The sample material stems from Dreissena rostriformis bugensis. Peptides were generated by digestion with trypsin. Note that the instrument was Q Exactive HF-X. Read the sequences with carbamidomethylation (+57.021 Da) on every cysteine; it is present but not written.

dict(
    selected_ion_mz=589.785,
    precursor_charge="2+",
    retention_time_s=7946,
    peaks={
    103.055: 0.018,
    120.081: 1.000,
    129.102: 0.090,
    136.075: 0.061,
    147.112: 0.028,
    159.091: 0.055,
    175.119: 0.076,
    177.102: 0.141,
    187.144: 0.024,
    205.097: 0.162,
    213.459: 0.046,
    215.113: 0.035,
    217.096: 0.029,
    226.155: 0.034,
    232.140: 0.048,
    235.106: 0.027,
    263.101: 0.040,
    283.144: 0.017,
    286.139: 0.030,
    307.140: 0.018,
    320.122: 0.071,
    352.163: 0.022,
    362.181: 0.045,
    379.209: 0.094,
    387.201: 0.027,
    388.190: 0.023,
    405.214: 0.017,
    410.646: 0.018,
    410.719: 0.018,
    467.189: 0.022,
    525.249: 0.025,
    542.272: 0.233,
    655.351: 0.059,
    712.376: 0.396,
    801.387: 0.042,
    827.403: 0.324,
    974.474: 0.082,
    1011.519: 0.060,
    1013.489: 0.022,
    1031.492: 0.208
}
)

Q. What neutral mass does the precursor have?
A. 1177.555 Da, found by subtracting 1.00728 from the m/z and multiplying the difference by 2.

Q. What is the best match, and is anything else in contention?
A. FGFDGLYFGR
Reliability: confident, 99%

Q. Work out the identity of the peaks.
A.
| m/z | ion |
|---|---|
| 120.08 | imm(F) |
| 136.08 | imm(Y) |
| 175.12 | y1 |
| 177.10 | a2 |
| 205.10 | b2 |
| 215.11 | y2-NH3 |
| 232.14 | y2 |
| 235.11 | internal FD-CO |
| 263.10 | internal FD |
| 286.14 | internal DGL |
| 320.12 | internal GFD |
| 352.16 | b3 |
| 362.18 | y3-NH3 |
| 379.21 | y3 |
| 467.19 | b4 |
| 525.25 | y4-NH3 |
| 542.27 | y4 |
| 655.35 | y5 |
| 712.38 | y6 |
| 827.40 | y7 |
| 974.47 | y8 |
| 1013.49 | y9-H2O |
| 1031.49 | y9 |